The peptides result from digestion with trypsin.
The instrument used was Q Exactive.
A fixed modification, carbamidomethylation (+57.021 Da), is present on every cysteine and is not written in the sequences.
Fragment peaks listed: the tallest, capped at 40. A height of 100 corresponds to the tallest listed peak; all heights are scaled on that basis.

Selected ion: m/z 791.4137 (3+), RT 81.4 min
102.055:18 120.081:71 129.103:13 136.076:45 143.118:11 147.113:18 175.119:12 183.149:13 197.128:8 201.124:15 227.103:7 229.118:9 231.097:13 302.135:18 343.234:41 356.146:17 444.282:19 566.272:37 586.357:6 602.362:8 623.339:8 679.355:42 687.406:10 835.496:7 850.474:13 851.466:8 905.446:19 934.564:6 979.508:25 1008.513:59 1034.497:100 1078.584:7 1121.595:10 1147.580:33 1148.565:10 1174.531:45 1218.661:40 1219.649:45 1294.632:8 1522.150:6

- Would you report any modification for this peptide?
  No reportable modification.

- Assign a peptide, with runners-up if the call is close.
  - RFFDLPEEIFVEYTAATPVK (99%)

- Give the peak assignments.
  102.055 imm(E)
120.081 imm(F)
129.103 y(1)-H2O
136.076 imm(Y)
147.113 y(1)
197.128 internal-PV
201.124 internal-DL-CO
227.103 internal-PE
229.118 internal-DL
343.234 y(3)
356.146 internal-PEE
444.282 y(4)
566.272 b(4)
586.357 y(6)
679.355 b(5)
687.406 y(7)
850.474 y(8)
905.446 b(7)
979.508 y(9)
1034.497 b(8)
1078.584 y(10)
1147.580 b(9)
1294.632 b(10)

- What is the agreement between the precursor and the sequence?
  The mass error is +3.9 ppm, as the calculated m/z is 791.4106.